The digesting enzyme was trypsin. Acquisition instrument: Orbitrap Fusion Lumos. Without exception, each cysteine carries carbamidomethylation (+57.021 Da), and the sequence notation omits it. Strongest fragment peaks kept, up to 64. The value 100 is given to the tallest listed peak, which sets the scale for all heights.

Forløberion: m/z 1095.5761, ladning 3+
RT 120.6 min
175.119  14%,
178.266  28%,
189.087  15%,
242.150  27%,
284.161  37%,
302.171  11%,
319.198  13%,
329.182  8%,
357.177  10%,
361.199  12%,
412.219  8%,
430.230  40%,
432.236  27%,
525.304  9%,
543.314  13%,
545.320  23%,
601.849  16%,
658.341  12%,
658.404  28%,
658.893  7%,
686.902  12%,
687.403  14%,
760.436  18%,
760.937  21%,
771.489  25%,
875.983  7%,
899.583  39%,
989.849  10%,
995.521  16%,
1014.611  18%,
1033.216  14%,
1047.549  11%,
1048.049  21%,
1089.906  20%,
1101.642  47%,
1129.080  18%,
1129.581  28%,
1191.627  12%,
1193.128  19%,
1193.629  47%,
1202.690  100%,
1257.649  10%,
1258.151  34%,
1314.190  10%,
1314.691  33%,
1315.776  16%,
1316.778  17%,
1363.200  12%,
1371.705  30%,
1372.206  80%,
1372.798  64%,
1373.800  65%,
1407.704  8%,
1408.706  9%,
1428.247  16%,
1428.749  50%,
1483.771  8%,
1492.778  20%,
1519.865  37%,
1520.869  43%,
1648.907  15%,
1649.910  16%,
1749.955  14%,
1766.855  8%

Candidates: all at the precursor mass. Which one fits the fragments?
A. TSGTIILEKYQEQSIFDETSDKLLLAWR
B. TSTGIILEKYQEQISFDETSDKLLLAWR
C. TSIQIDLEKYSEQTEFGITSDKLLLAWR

It's C: TSIQIDLEKYSEQTEFGITSDKLLLAWR.

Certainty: 0.99
Fragment assignments: y10 = 1202.690; y23 2+ isotope = 1372.206; y12 isotope = 1373.800; y12 = 1372.798; y24 2+ isotope = 1428.749; y9 = 1101.642; y20 2+ isotope = 1193.629; y13 isotope = 1520.869; b4 = 430.230; y7 = 899.583; y13 = 1519.865; b3-H2O = 284.161; y23 2+ = 1371.705; y19 2+ isotope = 1129.581; y5 = 658.404; internal IQ = 242.150; y3 = 432.236; y6 = 771.489; y4 = 545.320; y13 2+ isotope = 760.937; y18 2+ isotope = 1048.049; precursor-NH3 3+ = 1089.906; y20 2+ = 1193.128; y8 = 1014.611; y19 2+ = 1129.080; y13 2+ = 760.436; y11 isotope = 1316.778; y14 isotope = 1649.910; y10 2+ = 601.849; y17-NH3 2+ = 995.521; y11 = 1315.776; y24 2+ = 1428.247; b2 = 189.087; y14 = 1648.907; y15 = 1749.955; y12 2+ isotope = 687.403; y1 = 175.119; b5 = 543.314; y23-NH3 2+ = 1363.200; b6 = 658.341; y12 2+ = 686.902; b10 = 1191.627; y2 = 361.199; b3 = 302.171; y18 2+ = 1047.549; y22 2+ = 1314.190; y21 2+ = 1257.649; internal QID = 357.177; b5-H2O = 525.304; b12 isotope = 1408.706; y25-NH3 2+ = 1483.771; internal SIQ = 329.182; b12 = 1407.704; b4-H2O = 412.219